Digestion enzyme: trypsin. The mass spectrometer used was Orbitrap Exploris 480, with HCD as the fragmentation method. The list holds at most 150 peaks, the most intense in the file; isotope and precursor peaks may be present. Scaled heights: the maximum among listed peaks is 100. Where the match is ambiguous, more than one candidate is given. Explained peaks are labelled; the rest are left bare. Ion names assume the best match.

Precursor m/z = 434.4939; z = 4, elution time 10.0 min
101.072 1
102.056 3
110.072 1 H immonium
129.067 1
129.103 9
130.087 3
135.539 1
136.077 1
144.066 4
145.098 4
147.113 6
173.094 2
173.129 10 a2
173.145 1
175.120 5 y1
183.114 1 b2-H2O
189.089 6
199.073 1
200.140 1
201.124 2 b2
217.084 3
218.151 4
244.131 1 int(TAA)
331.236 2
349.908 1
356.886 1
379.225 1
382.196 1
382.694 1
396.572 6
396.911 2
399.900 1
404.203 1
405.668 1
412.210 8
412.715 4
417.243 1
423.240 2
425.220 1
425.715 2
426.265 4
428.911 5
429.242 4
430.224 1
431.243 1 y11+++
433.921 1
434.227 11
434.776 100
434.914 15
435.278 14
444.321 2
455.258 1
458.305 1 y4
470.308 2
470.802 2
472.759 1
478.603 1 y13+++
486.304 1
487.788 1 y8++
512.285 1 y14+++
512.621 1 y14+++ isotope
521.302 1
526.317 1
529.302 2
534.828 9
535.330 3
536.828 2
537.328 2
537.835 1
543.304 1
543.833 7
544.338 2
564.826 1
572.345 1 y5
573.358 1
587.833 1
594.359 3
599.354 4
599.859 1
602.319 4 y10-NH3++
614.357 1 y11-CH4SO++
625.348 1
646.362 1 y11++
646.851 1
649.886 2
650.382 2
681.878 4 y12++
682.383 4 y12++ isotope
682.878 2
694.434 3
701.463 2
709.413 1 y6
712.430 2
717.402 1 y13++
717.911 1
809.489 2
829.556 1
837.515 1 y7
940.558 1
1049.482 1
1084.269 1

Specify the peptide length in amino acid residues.
16 residues in total.

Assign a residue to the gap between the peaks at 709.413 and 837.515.
The spacing comes out at 128.102. That corresponds to lysine (K), residue mass 128.095.

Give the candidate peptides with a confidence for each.
SITAAAM(ox)VHKHNVIAR (99%)